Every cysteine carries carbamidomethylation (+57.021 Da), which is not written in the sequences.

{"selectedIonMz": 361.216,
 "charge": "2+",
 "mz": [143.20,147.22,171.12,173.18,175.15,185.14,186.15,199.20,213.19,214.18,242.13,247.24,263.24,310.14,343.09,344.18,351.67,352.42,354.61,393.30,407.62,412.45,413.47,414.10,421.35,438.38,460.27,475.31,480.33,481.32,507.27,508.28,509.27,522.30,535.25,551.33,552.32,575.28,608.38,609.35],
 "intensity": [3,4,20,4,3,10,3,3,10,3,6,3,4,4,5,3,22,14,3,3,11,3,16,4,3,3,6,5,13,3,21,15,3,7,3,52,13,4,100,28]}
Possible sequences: {"IGAGLYK": "98%"}
PTMs: none | Molecular formula: C34H56N8O9 | Calculated mass: 720.4170 Da | Intensity explained: 60% | Stretches of unproven order: G4-L5
Peak labels: {"y1": 147.22, "y2": 310.14, "y4": 480.33, "y5": 551.33, "y6": 608.38, "b2": 171.12, "b3": 242.13, "b6": 575.28, "a2": 143.20, "precursor-H2O 2+": 352.42, "y4 M+1": 481.32, "y5 M+1": 552.32, "y6 M+1": 609.35}

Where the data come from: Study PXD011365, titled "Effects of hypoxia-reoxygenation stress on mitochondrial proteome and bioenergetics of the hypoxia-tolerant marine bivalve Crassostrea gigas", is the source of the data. The sample originates from Magallana gigas. Experimental condition: material: gill mitochondria; extract: phosphoprotein-enriched mitochondrial proteins. Digestion enzyme: trypsin. Low-resolution MS/MS; allow 0.5 m/z on fragment masses.